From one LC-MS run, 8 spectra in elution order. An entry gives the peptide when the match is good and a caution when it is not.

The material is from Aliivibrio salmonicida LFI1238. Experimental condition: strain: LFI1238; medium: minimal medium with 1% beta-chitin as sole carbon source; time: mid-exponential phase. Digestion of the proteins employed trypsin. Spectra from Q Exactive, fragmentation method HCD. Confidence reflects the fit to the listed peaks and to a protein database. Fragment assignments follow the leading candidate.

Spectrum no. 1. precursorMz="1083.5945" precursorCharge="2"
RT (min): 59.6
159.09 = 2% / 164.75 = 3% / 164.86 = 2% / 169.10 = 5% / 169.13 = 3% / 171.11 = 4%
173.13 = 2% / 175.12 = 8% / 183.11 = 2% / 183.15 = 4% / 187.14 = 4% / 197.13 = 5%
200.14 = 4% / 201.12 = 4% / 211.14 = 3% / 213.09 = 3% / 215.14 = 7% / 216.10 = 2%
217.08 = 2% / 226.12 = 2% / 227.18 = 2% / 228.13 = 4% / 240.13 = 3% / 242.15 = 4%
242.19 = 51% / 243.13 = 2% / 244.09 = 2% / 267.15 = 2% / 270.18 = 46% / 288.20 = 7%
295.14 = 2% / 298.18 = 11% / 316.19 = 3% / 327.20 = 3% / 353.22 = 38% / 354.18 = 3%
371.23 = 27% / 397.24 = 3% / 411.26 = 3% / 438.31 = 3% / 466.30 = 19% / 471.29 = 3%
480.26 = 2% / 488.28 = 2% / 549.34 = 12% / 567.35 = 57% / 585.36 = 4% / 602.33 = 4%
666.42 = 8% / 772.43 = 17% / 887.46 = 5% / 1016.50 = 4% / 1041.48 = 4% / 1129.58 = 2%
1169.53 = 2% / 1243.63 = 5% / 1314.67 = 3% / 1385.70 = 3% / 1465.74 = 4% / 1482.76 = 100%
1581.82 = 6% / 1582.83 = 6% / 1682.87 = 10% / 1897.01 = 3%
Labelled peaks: {"1482.76": "y14", "567.35": "b5-18", "242.19": "a2", "270.18": "b2", "353.22": "b3-18", "371.23": "b3", "466.30": "b4-18", "772.43": "y7", "298.18": "internal TVP", "1682.87": "y16", "666.42": "b6-18", "175.12": "y1", "215.14": "internal LT", "288.20": "y2", "1582.83": "y15+i", "1581.82": "y15", "197.13": "internal VP", "887.46": "y8", "1243.63": "y11", "169.10": "internal PA", "585.36": "b5", "1465.74": "y14-17", "187.14": "internal LT-28", "228.13": "internal NI", "200.14": "internal NI-28", "1016.50": "y9", "602.33": "y5", "201.12": "internal TV", "171.11": "internal AV", "316.19": "internal TIT", "1314.67": "y12", "169.13": "internal VP-28", "1385.70": "y13", "1897.01": "y18", "240.13": "internal PAA", "354.18": "internal PAAN", "411.26": "internal ITVP", "173.13": "internal TV-28", "243.13": "internal IE", "488.28": "y4", "1129.58": "y10", "183.11": "internal TV-18"}
Sequence: (+57.02)-VLTITVPAANIEDAVNAELR
Probability correct: 0.70
Next best: none
Measured neutral mass: 2165.174 Da

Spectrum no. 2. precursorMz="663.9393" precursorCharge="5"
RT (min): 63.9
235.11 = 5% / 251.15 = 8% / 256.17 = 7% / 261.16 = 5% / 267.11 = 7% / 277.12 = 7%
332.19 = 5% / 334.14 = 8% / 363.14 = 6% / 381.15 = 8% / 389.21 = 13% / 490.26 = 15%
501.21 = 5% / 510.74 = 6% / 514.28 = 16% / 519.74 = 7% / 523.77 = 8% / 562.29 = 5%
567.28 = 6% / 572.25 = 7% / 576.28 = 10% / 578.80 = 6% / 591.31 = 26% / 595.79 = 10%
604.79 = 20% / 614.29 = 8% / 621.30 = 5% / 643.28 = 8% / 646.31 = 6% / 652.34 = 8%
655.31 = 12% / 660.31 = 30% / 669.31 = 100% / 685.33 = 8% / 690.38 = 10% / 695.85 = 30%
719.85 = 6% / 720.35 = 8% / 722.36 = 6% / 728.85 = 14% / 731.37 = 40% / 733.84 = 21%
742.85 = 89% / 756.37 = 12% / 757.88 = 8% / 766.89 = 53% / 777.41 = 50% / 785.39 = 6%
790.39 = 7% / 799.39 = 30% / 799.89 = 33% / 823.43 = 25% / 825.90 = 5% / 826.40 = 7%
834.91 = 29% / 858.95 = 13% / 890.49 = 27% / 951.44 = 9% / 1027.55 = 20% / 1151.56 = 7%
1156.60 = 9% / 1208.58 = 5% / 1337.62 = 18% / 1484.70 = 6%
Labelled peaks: {"669.31": "b11(2+)", "742.85": "b12(2+)", "766.89": "y15(2+)", "777.41": "y8", "731.37": "y14(2+)", "799.89": "b13(2+)+i", "660.31": "b11-18(2+)", "695.85": "y13(2+)", "799.39": "b13(2+)", "834.91": "b14(2+)", "890.49": "y9", "591.31": "y6", "823.43": "y16(2+)", "733.84": "b12-18(2+)", "604.79": "b10(2+)", "1027.55": "y10", "1337.62": "b11", "514.28": "y10(2+)", "490.26": "y5", "858.95": "y17(2+)", "389.21": "y4", "576.28": "b9(2+)", "595.79": "b10-18(2+)", "690.38": "y7", "1156.60": "y11", "951.44": "b7", "757.88": "y15-18(2+)", "652.34": "y12(2+)", "251.15": "internal HL", "334.14": "internal GEF", "381.15": "b3", "1151.56": "b9", "790.39": "b13-18(2+)", "826.40": "b14-17(2+)", "267.11": "internal EH", "519.74": "b8(2+)", "256.17": "internal ALA", "277.12": "internal EF", "567.28": "b9-18(2+)", "363.14": "b3-18", "510.74": "b8-18(2+)", "722.36": "y14-18(2+)", "578.80": "y11(2+)", "1484.70": "b12", "1208.58": "b10", "332.19": "y3", "235.11": "internal SF", "825.90": "b14-18(2+)", "501.21": "internal SFEH", "261.16": "internal FL"}
Sequence: ENHLRWDSLGEFLALAASFEHLSVTTGNAK via the M+2 peak
Probability correct: 0.99
Next best: none
Formula: C148H225N41O46; Calculated mass: 3312.6527 Da; Measured neutral mass: 3314.660 Da (M+2 peak)

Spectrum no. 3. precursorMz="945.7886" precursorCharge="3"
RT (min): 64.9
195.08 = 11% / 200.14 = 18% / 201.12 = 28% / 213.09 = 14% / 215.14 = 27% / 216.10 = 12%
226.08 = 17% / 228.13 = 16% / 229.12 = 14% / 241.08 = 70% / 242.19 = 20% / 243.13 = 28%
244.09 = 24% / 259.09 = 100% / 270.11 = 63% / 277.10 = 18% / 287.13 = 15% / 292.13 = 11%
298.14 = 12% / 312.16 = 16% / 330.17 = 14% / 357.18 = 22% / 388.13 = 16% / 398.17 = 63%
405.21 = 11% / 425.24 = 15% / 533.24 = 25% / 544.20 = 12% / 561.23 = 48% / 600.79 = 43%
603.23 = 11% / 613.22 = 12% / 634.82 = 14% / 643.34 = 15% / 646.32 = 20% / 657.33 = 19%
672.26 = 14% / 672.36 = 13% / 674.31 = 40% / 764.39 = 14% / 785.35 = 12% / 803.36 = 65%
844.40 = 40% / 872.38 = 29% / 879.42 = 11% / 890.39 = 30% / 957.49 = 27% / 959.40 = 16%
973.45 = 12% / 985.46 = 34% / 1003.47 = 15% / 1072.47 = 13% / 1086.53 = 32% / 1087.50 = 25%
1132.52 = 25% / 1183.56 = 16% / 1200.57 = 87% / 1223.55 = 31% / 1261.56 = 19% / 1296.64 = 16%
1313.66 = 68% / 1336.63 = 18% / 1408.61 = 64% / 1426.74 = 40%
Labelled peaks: {"259.09": "y2-18", "1200.57": "b11", "1313.66": "b12", "1408.61": "y12", "270.11": "internal PGD", "398.17": "internal PGDQ", "561.23": "internal PGDQY", "600.79": "b11(2+)", "1426.74": "b13", "844.40": "b8", "674.31": "internal PGDQYL", "1086.53": "b10", "957.49": "b9", "357.18": "internal LEN", "242.19": "b2", "657.33": "b12(2+)", "277.10": "y2", "1296.64": "b12-17", "1183.56": "b11-17", "388.13": "y3-18", "312.16": "internal LES-18", "330.17": "internal LES", "672.36": "b6", "405.21": "internal QYL"}
Sequence: IKLSDDGDLENLIPGDQYLESIEEE via the M+1 peak
Probability correct: 0.90
Next best: none
Formula: C122H192N28O49; Calculated mass: 2833.3393 Da; Measured neutral mass: 2834.344 Da (M+1 peak)

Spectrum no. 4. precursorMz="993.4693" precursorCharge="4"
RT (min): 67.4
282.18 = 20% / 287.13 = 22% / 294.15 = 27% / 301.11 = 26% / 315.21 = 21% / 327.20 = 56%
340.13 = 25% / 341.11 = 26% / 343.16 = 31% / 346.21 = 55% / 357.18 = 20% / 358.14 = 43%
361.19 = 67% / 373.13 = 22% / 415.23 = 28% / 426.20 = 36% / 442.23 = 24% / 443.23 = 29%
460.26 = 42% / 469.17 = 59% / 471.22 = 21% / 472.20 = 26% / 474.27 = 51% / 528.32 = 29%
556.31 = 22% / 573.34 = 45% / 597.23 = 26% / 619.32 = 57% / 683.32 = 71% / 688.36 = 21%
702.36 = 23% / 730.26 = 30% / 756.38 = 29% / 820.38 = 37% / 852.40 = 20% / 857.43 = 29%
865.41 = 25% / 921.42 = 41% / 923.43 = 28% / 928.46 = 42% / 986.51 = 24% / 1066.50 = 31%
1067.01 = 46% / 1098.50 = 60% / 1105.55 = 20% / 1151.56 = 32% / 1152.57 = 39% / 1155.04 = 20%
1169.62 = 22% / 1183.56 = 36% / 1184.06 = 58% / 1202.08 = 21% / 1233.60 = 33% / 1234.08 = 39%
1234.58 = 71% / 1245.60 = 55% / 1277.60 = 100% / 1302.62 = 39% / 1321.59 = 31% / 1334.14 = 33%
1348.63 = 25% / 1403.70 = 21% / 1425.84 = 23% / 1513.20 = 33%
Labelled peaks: {"1277.60": "y23(2+)", "683.32": "y6", "1234.58": "y22(2+)+i", "361.19": "internal FVN", "1098.50": "y19(2+)", "1184.06": "y21(2+)+i", "619.32": "y6-64", "327.20": "internal VNL", "1245.60": "y23-64(2+)", "346.21": "b3", "474.27": "internal FVNL", "1067.01": "y19-64(2+)+i", "573.34": "b5", "358.14": "internal QGGN(+0.98)", "460.26": "b4", "928.46": "y9-64", "921.42": "y8", "1234.08": "y22(2+)", "820.38": "y7", "1183.56": "y21(2+)", "1334.14": "y24(2+)", "1233.60": "y11", "1513.20": "y28(2+)", "1151.56": "y21-64(2+)", "343.16": "internal NLD", "1066.50": "y19-64(2+)", "857.43": "y8-64", "443.23": "b4-17", "756.38": "y7-64", "294.15": "y2", "472.20": "internal NLDE", "1348.63": "y12", "865.41": "y15(2+)", "442.23": "internal VNLD", "373.13": "internal DEQ", "556.31": "b5-17", "1202.08": "y22-64(2+)", "688.36": "b6", "1155.04": "y20(2+)", "357.18": "internal LDQ", "1105.55": "y10"}
Sequence: VFVNLDEQGGN(+0.98)EISTGLGFFDHMLDQIATHGGFQM(+15.99)K via the M+1 peak
Probability correct: 0.50
Next best: VFVNLDEQGGNEISTGLGFFDHMLDQIATHGGFQM(+15.99)K via the M+2 peak, 0.30; VFVNLDEQ(+0.98)GGNEISTGLGFFDHMLDQIATHGGFQM(+15.99)K via the M+1 peak, 0.05
Measured neutral mass: 3969.848 Da (M+1 peak)

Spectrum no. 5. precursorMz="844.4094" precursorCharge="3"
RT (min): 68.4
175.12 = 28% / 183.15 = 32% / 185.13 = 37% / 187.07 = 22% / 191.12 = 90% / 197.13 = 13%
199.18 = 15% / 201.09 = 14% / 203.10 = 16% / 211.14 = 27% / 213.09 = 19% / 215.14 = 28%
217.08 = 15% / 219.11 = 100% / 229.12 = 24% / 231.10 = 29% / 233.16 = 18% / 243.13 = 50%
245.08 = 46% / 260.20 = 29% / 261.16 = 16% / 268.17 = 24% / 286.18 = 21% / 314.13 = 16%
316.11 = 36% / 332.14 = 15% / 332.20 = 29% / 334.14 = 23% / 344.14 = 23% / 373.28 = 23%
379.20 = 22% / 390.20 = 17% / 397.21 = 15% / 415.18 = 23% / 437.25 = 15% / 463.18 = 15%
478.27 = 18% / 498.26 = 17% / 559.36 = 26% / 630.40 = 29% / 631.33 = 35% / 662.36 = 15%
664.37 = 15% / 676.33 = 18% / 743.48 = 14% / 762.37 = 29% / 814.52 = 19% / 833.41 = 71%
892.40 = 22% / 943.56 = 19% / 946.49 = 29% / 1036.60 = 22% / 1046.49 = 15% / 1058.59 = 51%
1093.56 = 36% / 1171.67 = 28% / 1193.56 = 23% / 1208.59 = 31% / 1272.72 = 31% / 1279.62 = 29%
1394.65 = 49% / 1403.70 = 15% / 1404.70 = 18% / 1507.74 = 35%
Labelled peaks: {"219.11": "b2", "191.12": "a2", "833.41": "y7", "1394.65": "y12", "1093.56": "y9", "316.11": "internal ADE", "631.33": "y5", "1507.74": "y13", "1208.59": "y10", "332.20": "b3", "1279.62": "y11", "762.37": "y6", "946.49": "y8", "175.12": "y1", "334.14": "internal FAD", "415.18": "internal ADEV", "344.14": "internal DEV", "390.20": "internal FLE", "437.25": "y3", "463.18": "internal EFAD"}
Sequence: AFLEFADEVLDADFIAMGHYVR via the M+2 peak
Probability correct: 0.99
Next best: none
Formula: C117H169N27O34S; Calculated mass: 2528.2046 Da; Measured neutral mass: 2530.206 Da (M+2 peak)

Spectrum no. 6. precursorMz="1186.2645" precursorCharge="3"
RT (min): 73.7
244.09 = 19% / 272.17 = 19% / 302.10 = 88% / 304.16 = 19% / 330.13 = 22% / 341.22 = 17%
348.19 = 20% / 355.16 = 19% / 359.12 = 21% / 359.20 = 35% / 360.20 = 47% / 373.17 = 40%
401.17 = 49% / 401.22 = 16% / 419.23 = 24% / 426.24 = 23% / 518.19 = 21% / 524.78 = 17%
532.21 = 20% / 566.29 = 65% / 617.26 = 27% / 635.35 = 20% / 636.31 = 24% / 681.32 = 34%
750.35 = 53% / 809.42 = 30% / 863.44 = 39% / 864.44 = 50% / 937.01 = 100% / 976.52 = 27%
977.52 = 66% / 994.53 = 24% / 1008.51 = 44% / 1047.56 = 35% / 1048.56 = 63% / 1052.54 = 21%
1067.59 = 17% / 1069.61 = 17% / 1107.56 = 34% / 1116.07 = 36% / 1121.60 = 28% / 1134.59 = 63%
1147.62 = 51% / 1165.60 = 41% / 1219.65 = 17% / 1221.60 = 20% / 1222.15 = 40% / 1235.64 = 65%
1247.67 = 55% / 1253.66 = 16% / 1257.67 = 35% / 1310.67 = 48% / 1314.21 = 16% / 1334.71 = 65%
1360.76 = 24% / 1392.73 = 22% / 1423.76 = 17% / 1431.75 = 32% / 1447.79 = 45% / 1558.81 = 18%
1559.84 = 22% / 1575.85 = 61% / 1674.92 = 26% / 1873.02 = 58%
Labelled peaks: {"937.01": "y16(2+)", "302.10": "b3", "1235.64": "y10", "1334.71": "y11", "566.29": "y4", "1575.85": "y13", "1873.02": "y16", "401.17": "b4", "1447.79": "y12", "1008.51": "y8", "1165.60": "y20(2+)", "373.17": "a4", "1222.15": "y21(2+)", "1116.07": "y19(2+)", "1257.67": "y22(2+)", "681.32": "y5", "1107.56": "y19-17(2+)", "809.42": "y6", "1121.60": "y9", "1674.92": "y14", "994.53": "y17(2+)", "419.23": "internal SFLA", "426.24": "internal PTVQ", "330.13": "internal DDV", "359.12": "internal QDD", "532.21": "b5", "348.19": "internal SFL", "244.09": "internal QD", "304.16": "y2", "1558.81": "y13-17", "341.22": "internal LVQ", "1314.21": "y23(2+)"}
Sequence: ADDVMYSFLALVQDDPTVQIVNLAQKDYVER via the M+1 peak
Probability correct: 0.99
Next best: none
Formula: C158H247N39O52S; Calculated mass: 3554.7603 Da; Measured neutral mass: 3555.772 Da (M+1 peak)

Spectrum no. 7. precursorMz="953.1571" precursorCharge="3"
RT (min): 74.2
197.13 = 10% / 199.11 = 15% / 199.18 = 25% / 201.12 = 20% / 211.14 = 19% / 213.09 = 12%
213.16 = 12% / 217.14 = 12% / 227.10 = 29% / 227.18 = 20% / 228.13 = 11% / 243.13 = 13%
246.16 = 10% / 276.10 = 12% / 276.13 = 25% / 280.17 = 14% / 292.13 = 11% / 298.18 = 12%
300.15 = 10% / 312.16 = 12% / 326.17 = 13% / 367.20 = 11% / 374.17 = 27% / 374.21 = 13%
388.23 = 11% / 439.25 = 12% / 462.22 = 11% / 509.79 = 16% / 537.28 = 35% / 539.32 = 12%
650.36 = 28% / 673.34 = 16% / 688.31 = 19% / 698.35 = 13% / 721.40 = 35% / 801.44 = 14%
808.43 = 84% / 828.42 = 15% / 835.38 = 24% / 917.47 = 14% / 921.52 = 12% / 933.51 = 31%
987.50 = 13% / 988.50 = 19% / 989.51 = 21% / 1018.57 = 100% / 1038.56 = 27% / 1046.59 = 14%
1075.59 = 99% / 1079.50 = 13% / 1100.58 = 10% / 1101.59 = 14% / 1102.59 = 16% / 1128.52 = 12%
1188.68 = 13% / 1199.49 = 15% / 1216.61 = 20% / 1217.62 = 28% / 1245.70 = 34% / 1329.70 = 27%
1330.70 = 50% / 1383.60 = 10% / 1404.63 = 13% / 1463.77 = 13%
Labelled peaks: {"1018.57": "y9", "1075.59": "y10", "808.43": "y7", "537.28": "y4", "721.40": "y6", "1245.70": "y12", "650.36": "y5", "374.17": "internal PEF", "835.38": "internal PEFWQF", "688.31": "internal PEFWQ", "509.79": "y9(2+)", "280.17": "internal PTV-18", "1079.50": "b8", "1188.68": "y11", "374.21": "y3", "298.18": "internal PTV", "217.14": "a2", "921.52": "y8", "228.13": "internal GLG", "462.22": "internal FWQ", "246.16": "y2"}
Sequence: LMPEFWQFPTVSM(+15.99)GLGPISAIYQAR via the M+2 peak
Probability correct: 0.40
Next best: LM(+15.99)PEFWQFPTVSMGLGPISAIYQAR via the M+2 peak, 0.35; LMPEFW(+15.99)QFPTVSMGLGPISAIYQAR via the M+2 peak, 0.15
Measured neutral mass: 2856.449 Da (M+2 peak)

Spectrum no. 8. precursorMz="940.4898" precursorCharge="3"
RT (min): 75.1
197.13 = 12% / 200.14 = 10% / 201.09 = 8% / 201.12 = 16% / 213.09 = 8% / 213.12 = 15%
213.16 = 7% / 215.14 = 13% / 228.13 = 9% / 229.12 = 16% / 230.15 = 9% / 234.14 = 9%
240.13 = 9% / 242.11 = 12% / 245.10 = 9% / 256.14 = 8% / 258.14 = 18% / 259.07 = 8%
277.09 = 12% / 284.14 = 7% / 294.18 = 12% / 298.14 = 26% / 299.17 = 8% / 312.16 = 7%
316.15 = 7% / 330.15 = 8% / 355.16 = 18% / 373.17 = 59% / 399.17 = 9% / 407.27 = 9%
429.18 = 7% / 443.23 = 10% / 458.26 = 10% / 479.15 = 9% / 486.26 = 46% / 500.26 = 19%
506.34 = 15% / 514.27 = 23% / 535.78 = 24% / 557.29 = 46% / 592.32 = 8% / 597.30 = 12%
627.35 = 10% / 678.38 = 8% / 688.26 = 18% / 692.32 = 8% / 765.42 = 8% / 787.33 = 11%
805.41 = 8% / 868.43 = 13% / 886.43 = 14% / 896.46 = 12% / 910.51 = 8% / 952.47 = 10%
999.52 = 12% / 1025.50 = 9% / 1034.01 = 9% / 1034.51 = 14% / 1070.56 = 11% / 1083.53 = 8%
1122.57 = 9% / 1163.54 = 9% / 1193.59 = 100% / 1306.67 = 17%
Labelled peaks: {"1193.59": "y11", "373.17": "b3", "557.29": "b5", "486.26": "b4", "298.14": "internal PAE", "514.27": "internal PTMLA", "258.14": "b2", "355.16": "b3-18", "1306.67": "y12", "229.12": "internal DL", "201.12": "internal DL-28", "506.34": "y4", "886.43": "b8", "215.14": "internal LT", "868.43": "b8-18", "197.13": "internal LT-18", "597.30": "y11(2+)", "294.18": "y2", "999.52": "b9", "896.46": "y8", "1070.56": "b10", "443.23": "internal PTML", "627.35": "internal PTMLAL", "458.26": "a4", "1025.50": "y9", "407.27": "y3", "230.15": "a2", "240.13": "b2-18", "678.38": "y6", "765.42": "y7", "201.09": "internal AE", "330.15": "internal PTM", "429.18": "internal PAEM", "213.16": "internal VL", "316.15": "internal SDL"}
Sequence: (+57.02)-LSDLAPTMLALTGTAIPAEMSGDVLFK
Probability correct: 0.75
Next best: none
Measured neutral mass: 2818.448 Da